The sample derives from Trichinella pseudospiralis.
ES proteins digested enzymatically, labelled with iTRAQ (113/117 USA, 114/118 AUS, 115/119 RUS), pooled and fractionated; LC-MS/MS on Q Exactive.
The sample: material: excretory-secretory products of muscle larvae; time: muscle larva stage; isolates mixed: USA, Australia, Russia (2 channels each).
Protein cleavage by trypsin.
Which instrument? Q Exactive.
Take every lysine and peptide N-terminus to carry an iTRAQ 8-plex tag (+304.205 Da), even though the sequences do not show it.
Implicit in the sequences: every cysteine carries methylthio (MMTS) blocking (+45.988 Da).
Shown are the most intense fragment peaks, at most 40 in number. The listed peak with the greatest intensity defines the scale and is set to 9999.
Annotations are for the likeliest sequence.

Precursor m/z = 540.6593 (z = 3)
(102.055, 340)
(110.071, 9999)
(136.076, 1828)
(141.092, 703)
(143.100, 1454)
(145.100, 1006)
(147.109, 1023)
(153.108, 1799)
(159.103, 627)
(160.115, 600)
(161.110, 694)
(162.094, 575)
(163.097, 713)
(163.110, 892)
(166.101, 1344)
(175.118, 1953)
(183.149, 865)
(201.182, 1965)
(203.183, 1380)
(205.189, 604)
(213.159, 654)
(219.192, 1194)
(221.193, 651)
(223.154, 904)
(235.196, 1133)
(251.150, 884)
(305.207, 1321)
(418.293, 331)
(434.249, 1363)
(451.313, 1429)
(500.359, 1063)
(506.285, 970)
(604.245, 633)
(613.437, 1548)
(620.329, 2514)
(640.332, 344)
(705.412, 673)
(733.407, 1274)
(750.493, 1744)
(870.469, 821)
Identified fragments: immonium H at 110.071; y1 at 175.118; int LV at 213.159; int LH-CO at 223.154; int LH at 251.150; y4 at 500.359; b2 at 506.285; y5 at 613.437; b3 at 620.329; a4 at 705.412; b4 at 733.407; y6 at 750.493; b5 at 870.469
Matches:
* SNNLHHLVLIR	0.99
Calculated monoisotopic mass: 1618.9574 Da
Precursor mass error: -0.8 ppm
Matched intensity: 48%